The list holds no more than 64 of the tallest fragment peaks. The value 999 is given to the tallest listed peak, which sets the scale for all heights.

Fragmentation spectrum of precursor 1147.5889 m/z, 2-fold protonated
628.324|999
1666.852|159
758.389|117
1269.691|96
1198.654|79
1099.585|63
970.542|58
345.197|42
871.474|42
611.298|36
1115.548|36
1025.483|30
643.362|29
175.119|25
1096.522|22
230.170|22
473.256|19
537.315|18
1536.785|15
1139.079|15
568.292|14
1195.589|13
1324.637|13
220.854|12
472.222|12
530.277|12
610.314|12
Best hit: (+229.16)-DQGLDLVEVAPNADPPVC(+57.02)R (confidence 99%)
Formula: C95[13C]4H161N26[15N]O33S | Monoisotopic mass: 2293.1575 Da | Mass error: +2.5 ppm | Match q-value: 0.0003 | Residues whose order the peaks leave open: P11-D14, P15-C18
Matched peaks: 175.12 y1, 230.17 cleaved tag, 345.20 b1, 473.26 b2, 530.28 b3, 611.30 y5-17, 628.32 y5, 643.36 b4, 758.39 b5, 871.47 b6, 970.54 b7, 1025.48 y9, 1096.52 y10, 1099.59 b8, 1139.08 prec-17(2+), 1195.59 y11, 1198.65 b9, 1269.69 b10, 1324.64 y12, 1536.79 y14, 1666.85 b14

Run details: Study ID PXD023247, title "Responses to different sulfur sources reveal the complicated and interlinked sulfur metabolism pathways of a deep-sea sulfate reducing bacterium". Sample origin: Oceanidesulfovibrio marinus. Experimental condition: run type: fraction series; strain: CS1; material: cells. Protease: trypsin. MS instrument: Q Exactive Plus | fragmentation: HCD.